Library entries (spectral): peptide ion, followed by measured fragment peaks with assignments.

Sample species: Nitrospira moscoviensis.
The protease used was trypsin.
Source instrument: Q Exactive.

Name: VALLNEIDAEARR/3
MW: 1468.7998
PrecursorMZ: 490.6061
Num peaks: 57
102.055 14 imm. E
112.087 13 imm. R-NH3
117.589 11
118.402 8
120.080 100
129.102 25
136.075 88
143.117 55 a(2)
147.112 21
153.587 11
159.076 11
171.112 51 b(2)
173.128 16
175.118 86 y(1)
181.096 10
183.113 36
185.127 17
195.076 11
199.180 19
212.103 9
213.087 14
216.097 12
223.106 42
228.135 10
230.149 10
244.093 14
251.100 15
279.096 28
289.175 11
290.144 10
292.126 15
301.671 42 y(5)^2
315.200 29
327.202 71
336.800 10
338.180 77
363.787 25
381.798 80
391.194 42
403.228 20
407.723 9
419.996 19
420.989 15
426.795 38
457.261 35
470.362 13
471.800 12
480.247 25 y(8)^2
537.271 48 y(9)^2
537.766 14
593.808 51 y(10)^2
611.272 25
650.346 34 y(11)^2
682.311 16
685.867 41 y(12)^2
710.281 10
836.226 15
Match confidence: 99%